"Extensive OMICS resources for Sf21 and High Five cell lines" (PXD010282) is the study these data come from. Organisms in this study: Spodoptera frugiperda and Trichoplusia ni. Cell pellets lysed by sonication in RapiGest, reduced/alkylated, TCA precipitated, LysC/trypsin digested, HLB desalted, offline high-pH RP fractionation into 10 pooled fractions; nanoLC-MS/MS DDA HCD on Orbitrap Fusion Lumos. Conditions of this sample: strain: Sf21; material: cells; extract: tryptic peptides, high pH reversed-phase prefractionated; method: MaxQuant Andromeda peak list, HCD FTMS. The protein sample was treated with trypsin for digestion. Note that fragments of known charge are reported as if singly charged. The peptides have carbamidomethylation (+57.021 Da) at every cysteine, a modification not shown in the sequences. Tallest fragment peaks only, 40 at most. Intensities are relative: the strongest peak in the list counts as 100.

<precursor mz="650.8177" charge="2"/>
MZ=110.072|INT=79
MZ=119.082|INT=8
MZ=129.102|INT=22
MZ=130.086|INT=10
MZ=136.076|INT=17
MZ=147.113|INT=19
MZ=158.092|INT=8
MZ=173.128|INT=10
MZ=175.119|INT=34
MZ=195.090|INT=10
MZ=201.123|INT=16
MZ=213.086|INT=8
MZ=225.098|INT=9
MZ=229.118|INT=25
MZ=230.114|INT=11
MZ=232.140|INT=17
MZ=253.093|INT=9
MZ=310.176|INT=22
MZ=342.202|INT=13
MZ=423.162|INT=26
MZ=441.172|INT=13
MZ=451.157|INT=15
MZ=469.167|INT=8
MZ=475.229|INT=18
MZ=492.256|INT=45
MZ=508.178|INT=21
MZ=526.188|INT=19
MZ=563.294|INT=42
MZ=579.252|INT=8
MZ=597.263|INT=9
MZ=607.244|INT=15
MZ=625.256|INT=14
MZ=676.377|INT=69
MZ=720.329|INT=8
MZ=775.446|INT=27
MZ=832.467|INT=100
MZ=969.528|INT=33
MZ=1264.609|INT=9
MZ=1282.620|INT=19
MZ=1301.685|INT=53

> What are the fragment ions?
y1 (175.119) | y2 (232.140) | y4 (492.256) | y5 (563.294) | y6 (676.377) | y7 (775.446) | y8 (832.467) | y9 (969.528) | b4 (469.167) | b5 (526.188) | b6 (625.256) | y1-NH3 (158.092) | y4-NH3 (475.229) | b4-H2O (451.157) | b5-H2O (508.178) | b6-H2O (607.244) | b7-H2O (720.329) | a4 (441.172) | a6 (597.263) | int(DH-CO) (225.098) | int(DH) (253.093) | Imm-H (110.072) | Imm-Y (136.076)

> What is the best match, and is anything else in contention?
* ESDHGVLAPYGR (0.99)

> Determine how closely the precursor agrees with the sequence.
Theoretical m/z = 650.8177, thus error = +0.1 ppm.

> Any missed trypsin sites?
None.

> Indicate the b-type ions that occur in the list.
b4, b5 and b6.

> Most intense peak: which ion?
At m/z 832.467 the ion is y8, which denotes the last 8 residues (GVLAPYGR), charge 1+.